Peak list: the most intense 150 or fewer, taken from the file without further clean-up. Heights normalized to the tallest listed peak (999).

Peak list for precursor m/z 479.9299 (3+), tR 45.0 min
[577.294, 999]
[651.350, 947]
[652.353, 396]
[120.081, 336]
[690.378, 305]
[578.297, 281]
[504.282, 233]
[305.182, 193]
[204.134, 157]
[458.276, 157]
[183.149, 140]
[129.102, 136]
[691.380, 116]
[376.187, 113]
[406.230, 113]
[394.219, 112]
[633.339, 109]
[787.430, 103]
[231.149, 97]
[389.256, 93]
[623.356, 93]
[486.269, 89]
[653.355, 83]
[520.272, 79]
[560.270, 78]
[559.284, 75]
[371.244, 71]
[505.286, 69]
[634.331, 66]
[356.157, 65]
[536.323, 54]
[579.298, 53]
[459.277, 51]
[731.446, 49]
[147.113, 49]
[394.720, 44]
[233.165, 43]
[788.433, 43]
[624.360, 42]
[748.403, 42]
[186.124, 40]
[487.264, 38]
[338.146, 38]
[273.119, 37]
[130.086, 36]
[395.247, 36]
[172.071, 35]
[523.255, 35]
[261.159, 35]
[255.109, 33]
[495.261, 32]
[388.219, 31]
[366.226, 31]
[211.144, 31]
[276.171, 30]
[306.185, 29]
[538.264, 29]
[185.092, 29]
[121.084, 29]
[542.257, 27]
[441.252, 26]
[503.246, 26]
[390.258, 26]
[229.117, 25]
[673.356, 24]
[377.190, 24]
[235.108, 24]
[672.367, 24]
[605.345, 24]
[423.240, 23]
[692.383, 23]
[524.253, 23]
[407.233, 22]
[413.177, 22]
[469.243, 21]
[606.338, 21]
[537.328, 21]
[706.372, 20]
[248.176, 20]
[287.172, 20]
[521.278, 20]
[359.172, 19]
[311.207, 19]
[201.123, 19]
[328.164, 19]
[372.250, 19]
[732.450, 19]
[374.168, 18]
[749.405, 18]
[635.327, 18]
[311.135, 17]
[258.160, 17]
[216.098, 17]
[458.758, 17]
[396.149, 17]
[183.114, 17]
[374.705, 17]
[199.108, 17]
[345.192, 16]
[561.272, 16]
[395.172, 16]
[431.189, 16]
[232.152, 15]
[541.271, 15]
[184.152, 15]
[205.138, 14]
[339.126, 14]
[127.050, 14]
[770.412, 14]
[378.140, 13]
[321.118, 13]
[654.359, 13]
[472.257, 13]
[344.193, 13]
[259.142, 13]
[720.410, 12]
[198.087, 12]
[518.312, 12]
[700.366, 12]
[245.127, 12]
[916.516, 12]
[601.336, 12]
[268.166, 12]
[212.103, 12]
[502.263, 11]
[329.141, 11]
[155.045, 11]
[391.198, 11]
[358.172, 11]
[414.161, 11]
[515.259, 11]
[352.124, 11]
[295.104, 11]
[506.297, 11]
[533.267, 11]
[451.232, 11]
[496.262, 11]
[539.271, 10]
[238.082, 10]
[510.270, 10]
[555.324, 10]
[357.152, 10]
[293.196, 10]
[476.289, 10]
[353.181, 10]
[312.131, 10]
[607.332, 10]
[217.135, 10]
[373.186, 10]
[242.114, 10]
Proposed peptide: KFLDFPIGNTTGK
Estimated confidence: 0.99
Molecular formula: C67H104N16O19 | From protein: Protein Wnt-16 (WNT16, Q9UBV4) | Organism: Homo sapiens
Ions assigned: Imm-F at 120.081, Imm-F+i at 121.084, y1-18 at 129.102, y1-17 at 130.086, y1 at 147.113, GN internal at 172.071, PI-28 internal at 183.149, PI-28 internal+i at 184.152, b3-18^2 at 186.124, NT-18 internal at 198.087, LD-28 internal at 201.123, y2 at 204.134, y2+i at 205.138, PI internal at 211.144, NT internal at 216.098, FP-28 internal at 217.135, LD internal at 229.117, FL-28 internal at 233.165, FP internal at 245.127, a2 at 248.176, GNT-18 internal at 255.109, b2-18 at 258.160, b2-17 at 259.142, FL internal at 261.159, PIG internal at 268.166, GNT internal at 273.119, b2 at 276.171, y3-18 at 287.172, y3 at 305.182, y3+i at 306.185, b3-18 at 371.244, b3-18+i at 372.250, GNTT internal at 374.168, b6^2 at 374.705, FLD internal at 376.187, FLD internal+i at 377.190, y4-18 at 388.219, b3 at 389.256, b3+i at 390.258, y8^2 at 394.219, y8^2+i at 394.720, y4 at 406.230, y4+i at 407.233, a4 at 476.289, b4-18 at 486.269, y5-18 at 502.263, y5-17 at 503.246, b4 at 504.282, b4+i at 505.286, y5 at 520.272, y5+i at 521.278, FLDF internal at 523.255, FLDF internal+i at 524.253, y6-18 at 559.284, y6-17 at 560.270, y6-17+i at 561.272, y6 at 577.294, y6+i at 578.297, y6+2i at 579.298, a5 at 623.356, a5+i at 624.360, b5-18 at 633.339, b5 at 651.350, b5+i at 652.353, b5+2i at 653.355, b5+3i at 654.359, y7-18 at 672.367, y7-17 at 673.356, y7 at 690.378, y7+i at 691.380, y7+2i at 692.383, a6 at 720.410, b6 at 748.403, b6+i at 749.405, y8-17 at 770.412, y8 at 787.430, y8+i at 788.433

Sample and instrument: The sample derives from Homo sapiens. Digestion protease: trypsin. The spectra were recorded with HCD fragmentation.